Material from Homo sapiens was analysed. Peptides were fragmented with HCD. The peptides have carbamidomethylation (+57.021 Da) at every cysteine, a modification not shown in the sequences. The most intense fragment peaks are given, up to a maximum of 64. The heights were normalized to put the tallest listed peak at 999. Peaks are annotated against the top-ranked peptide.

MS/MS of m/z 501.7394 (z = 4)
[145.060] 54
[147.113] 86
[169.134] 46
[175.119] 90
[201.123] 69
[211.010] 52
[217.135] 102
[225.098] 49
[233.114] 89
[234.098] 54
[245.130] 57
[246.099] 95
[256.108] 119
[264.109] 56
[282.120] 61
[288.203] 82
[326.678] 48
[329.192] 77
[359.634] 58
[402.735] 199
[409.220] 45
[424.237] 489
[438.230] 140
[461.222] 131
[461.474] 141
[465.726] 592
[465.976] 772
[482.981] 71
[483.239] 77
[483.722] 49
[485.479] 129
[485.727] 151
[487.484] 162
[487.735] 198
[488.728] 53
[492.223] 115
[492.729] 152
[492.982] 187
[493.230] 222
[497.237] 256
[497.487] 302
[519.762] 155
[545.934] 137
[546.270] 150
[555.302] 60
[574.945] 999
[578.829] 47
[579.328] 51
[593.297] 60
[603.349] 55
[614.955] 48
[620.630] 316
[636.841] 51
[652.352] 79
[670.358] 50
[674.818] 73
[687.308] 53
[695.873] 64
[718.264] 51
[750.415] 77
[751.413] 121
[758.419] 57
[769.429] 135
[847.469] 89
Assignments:
b2 145.060
y1 175.119
b3-H2O 264.109
b3 282.120
y3 329.192
y8^2+ 438.230
y15^4+ 465.726
y15^4+ M+1 465.976
b8^2+ 483.722
y16^4+ 487.484
y16^4+ M+1 487.735
precursor-H2O^4+ 497.237
precursor-NH3^4+ 497.487
y9^2+ 519.762
y13^3+ 545.934
y13^3+ M+1 546.270
y5-NH3 555.302
y14^3+ 574.945
y10^2+ 593.297
y15^3+ 620.630
y11^2+ 674.818
First choice: GSHSMRYFYTAMSRPGR (firm)
PTMs: none; Chemical formula: C86H130N28O24S2; Calculated mass: 2002.9254 Da; Intensity explained: 53%; Cleavages seen: 10 of 16; Order not fixed by the main ion series: M5-R6, T10-R14, P15-G16